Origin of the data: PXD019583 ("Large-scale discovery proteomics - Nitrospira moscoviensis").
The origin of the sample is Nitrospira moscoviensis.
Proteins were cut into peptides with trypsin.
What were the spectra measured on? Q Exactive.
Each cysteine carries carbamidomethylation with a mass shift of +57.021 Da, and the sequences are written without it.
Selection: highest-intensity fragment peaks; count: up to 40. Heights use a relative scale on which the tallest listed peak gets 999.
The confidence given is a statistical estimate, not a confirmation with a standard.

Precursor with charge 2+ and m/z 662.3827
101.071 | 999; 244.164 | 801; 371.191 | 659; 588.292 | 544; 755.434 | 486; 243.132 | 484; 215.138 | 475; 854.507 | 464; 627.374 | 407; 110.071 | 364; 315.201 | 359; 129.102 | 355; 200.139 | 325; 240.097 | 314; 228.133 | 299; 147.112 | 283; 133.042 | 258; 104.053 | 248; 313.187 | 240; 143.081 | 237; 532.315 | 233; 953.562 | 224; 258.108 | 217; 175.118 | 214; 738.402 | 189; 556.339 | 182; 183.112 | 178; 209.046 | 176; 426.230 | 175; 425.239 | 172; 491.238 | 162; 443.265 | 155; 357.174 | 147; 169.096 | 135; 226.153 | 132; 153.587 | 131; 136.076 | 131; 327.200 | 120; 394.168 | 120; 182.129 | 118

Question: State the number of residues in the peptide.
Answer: Number of residues: 12.

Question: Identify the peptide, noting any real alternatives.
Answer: LEQVVQALQAPK
Chance of being right: 0.99

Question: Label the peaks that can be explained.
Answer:
101.071,immonium Q
244.164,y2
371.191,b3
755.434,y7
243.132,b2
215.138,a2
854.507,y8
627.374,y6
315.201,y3
129.102,y1-18
200.139,internal QV-28
240.097,internal EQ-18
228.133,internal QV
147.112,y1
313.187,internal QAL
953.562,y9
258.108,internal EQ
738.402,y7-17
556.339,y5
426.230,y4-17
443.265,y4
357.174,internal EQV
169.096,internal AP
226.153,y2-18
327.200,internal QVV

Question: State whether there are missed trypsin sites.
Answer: Missed sites: 0.

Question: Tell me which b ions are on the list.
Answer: b2 and b3.